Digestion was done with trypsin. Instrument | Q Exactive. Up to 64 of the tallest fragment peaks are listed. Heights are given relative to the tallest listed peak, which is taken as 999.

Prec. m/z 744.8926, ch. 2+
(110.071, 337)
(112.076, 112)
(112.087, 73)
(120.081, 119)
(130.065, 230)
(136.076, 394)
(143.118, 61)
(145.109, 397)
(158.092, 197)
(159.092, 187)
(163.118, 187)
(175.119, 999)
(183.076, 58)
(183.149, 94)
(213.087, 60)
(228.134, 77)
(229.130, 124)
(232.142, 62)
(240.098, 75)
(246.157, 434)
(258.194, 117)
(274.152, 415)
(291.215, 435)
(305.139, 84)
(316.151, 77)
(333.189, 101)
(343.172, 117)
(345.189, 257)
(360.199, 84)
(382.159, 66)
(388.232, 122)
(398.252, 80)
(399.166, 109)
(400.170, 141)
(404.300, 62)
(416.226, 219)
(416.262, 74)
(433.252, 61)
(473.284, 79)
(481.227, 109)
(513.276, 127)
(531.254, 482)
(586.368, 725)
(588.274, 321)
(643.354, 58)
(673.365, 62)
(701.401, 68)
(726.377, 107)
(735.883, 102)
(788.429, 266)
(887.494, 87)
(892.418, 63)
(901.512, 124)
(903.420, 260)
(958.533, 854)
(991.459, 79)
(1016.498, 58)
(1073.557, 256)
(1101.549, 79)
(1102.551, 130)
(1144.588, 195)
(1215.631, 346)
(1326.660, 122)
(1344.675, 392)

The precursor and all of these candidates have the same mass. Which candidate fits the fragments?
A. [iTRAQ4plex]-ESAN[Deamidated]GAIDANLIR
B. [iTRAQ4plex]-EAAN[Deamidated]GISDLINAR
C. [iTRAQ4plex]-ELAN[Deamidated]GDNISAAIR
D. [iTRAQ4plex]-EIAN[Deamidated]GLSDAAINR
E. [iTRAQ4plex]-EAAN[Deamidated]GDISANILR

Option B, [iTRAQ4plex]-EAAN[Deamidated]GISDLINAR. Matched fragment ions of the b and y series: 6 for A, 19 for B, 4 for C, 6 for D and 13 for E.

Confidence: very high
Interpreted peaks: [(175.12, "y1"), (246.16, "y2"), (360.20, "y3"), (473.28, "y4"), (586.37, "y5"), (701.40, "y6"), (788.43, "y7"), (901.51, "y8"), (958.53, "y9"), (1073.56, "y10"), (1144.59, "y11"), (1215.63, "y12"), (274.15, "b1"), (345.19, "b2"), (416.23, "b3"), (531.25, "b4"), (588.27, "b5"), (903.42, "b8"), (1016.50, "b9"), (158.09, "y1-NH3"), (229.13, "y2-NH3"), (343.17, "y3-NH3"), (388.23, "a3"), (735.88, "parent-H2O 2+"), (228.13, "int. IN"), (316.15, "int. ISD"), (112.09, "immonium R-NH3"), (145.11, "tag ion")]